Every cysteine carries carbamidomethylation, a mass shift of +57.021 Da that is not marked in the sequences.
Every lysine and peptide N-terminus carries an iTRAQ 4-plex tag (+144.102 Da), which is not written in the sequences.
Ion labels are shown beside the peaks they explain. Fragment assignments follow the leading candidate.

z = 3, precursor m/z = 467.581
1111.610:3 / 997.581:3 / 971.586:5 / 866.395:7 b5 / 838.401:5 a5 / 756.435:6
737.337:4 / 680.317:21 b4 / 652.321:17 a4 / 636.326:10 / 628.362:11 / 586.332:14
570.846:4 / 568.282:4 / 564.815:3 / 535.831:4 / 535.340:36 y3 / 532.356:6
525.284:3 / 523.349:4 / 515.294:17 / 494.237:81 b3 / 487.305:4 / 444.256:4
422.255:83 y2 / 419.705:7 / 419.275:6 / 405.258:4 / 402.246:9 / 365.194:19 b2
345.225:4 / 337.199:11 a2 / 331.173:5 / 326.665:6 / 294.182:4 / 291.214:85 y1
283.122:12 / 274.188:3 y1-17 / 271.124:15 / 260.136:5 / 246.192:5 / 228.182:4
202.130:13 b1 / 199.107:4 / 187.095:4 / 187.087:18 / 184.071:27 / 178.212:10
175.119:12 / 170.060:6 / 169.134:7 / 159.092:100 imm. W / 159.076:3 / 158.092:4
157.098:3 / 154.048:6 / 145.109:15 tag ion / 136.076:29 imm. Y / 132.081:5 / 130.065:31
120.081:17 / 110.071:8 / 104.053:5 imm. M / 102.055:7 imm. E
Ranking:
1) GYEWWLMK, probability 99%
Formula: C63[13C]6H97N13[15N]2O14S; Intensity explained: 60%; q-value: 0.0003; Protein: Galactocerebrosidase (Galc, P54818); Stretches of unproven order: none

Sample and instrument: Sample species: Mus musculus. Recorded for this sample: material: sperm; itraq mix: Cmtm4 knockout and wild type. Proteins were cut into peptides with trypsin. Mass spectrometer: Q Exactive.